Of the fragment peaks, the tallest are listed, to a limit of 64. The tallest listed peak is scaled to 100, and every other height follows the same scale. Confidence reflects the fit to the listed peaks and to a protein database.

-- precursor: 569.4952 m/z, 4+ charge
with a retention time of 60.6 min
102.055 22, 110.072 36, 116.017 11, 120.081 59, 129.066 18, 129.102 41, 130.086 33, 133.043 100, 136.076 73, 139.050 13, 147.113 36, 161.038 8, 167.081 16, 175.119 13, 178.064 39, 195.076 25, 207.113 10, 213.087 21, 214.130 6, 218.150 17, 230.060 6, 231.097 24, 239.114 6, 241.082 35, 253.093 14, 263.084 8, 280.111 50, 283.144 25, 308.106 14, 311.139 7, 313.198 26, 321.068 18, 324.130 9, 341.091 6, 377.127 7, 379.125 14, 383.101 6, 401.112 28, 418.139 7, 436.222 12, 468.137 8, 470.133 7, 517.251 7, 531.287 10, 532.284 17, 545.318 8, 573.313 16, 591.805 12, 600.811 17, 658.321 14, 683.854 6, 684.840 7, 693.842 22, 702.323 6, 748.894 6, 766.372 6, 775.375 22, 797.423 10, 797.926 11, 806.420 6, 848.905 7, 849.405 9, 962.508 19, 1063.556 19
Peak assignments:
a1: 102.055
immonium H: 110.072
immonium F: 120.081
y1-H2O: 129.102
y1-NH3: 130.086
immonium C(cam): 133.043
immonium Y: 136.076
y1: 147.113
y2: 218.150
a2: 231.097
int. HT: 239.114
b2-H2O: 241.082
int. DH: 253.093
int. C[Carbamidomethyl]F-CO: 280.111
int. FY-CO: 283.144
int. C[Carbamidomethyl]F: 308.106
int. FY: 311.139
int. C[Carbamidomethyl]C[Carbamidomethyl]: 321.068
int. ADH: 324.130
b3-H2O: 401.112
y4: 436.222
int. C[Carbamidomethyl]C[Carbamidomethyl]F: 468.137
y14+++: 517.251
y10++: 532.284
y11-H2O++: 591.805
y11++: 600.811
y12++: 658.321
y13-H2O++: 684.840
y13++: 693.842
y14-H2O++: 766.372
y14++: 775.375
y7: 806.420
y15++: 848.905
y15++ isotope: 849.405
y9: 962.508
y10: 1063.556
Leading candidate: EEC[Carbamidomethyl]C[Carbamidomethyl]FYADHTGVVRDSMAK (confidence 0.99)
Modifications: carbamidomethylation on C3 and carbamidomethylation on C4 | Elemental formula: C94H143N27O33S3 | Theoretical neutral mass: 2273.9504 Da | Mass error: +0.6 ppm | Share of listed intensity explained: 71% | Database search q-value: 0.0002 | Measured neutral mass: 2273.952 Da

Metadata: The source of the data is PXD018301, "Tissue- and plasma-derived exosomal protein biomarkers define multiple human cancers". Organisms in this study: Homo sapiens and Mus musculus. The study profiles the proteome of exosomes and exomeres from cancer cell lines, tissue explants, plasma and other bodily fluids to find pan-exosome markers and cancer-specific exosomal protein biomarkers. The sample: strain: Pan02 (pancreatic cancer cell line); material: exosomes from cell culture supernatant; extract: sequential ultracentrifugation, tryptic digest. The enzyme used for digestion was trypsin. Peptide fragmentation: HCD.